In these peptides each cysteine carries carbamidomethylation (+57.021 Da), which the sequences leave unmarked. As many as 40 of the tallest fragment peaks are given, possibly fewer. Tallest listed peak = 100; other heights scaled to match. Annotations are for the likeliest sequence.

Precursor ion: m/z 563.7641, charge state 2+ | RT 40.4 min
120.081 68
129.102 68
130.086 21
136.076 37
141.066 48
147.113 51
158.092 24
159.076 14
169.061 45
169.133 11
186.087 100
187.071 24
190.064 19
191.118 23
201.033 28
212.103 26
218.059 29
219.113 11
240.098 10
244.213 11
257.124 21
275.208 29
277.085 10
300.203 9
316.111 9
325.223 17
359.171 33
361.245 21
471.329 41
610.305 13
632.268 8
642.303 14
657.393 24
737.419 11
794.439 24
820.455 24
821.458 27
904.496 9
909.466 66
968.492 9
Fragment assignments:
129.102,y(1)-H2O
130.086,y(1)-NH3
136.076,Y immonium
147.113,y(1)
190.064,a(2)
218.059,b(2)
361.245,y(3)
737.419,y(7)
794.439,y(8)
909.466,y(9)
Possible identities:
  GCN[Deamidated]GGGYVTIK: 0.99
PTMs: deamidation on N3 | Calculated mass: 1125.5125 Da | Explained intensity: 32% | Bond coverage: 5 of 10 | From protein: Uncharacterized protein (EHI_178470, C4LUR3) | Position in protein: 623-633 | Neutral mass: 1125.514 Da | Residues whose order the peaks leave open: G1-C2, G5-V8, T9-I10

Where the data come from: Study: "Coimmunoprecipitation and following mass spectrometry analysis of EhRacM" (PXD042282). This sample is of Entamoeba histolytica HM-1:IMSS origin. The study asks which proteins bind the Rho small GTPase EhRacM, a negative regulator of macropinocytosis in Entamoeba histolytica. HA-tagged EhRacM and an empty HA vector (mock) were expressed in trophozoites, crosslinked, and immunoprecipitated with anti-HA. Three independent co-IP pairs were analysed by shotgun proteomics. Experimental condition: strain: HM-1:IMSS; material: trophozoites; genotype: HA-EhRacM overexpression; treatment: DSP crosslinking; medium: BIS medium; extract: anti-HA co-immunoprecipitation eluate. The digestion used trypsin. The experiment used Orbitrap Fusion Lumos as its mass spectrometer.